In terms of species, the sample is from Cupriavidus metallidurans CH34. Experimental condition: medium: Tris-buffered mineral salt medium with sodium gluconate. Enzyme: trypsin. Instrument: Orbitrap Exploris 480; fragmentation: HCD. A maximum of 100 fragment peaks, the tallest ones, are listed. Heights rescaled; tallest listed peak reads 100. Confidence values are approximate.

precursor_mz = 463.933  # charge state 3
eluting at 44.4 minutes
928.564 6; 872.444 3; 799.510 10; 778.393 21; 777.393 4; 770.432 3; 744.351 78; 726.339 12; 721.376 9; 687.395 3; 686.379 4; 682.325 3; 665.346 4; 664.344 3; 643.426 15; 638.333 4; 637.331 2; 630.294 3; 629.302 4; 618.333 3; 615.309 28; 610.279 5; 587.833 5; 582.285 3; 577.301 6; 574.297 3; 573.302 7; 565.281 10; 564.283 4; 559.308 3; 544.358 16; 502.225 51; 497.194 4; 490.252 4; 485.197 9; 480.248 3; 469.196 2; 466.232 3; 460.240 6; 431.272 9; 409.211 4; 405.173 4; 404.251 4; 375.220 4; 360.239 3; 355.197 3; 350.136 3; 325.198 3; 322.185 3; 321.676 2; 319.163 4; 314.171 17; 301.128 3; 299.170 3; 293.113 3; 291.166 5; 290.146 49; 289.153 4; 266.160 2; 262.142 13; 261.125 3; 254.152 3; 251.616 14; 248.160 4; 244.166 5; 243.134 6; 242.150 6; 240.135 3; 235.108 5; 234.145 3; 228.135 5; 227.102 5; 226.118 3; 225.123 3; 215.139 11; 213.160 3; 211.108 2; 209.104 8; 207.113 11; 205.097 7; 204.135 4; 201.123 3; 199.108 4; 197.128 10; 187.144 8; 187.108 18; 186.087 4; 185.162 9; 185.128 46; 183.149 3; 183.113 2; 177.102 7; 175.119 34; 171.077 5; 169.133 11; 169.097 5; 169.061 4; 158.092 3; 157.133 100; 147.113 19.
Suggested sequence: VQAYEGVVIAK(cam)R (prob. 40%)
Precursor neutral mass: 1388.777 Da
Peak assignments: 175.119 y(1)+, 360.239 y(2)+, 431.272 y(3)+, 544.358 y(4)+, 643.426 y(5)+, 799.510 y(7)+, 928.564 y(8)+, 228.135 b(2)+, 299.170 b(3)+, 158.092 y(1)-NH3+, 211.108 b(2)-NH3+, 630.294 b(6)-H2O+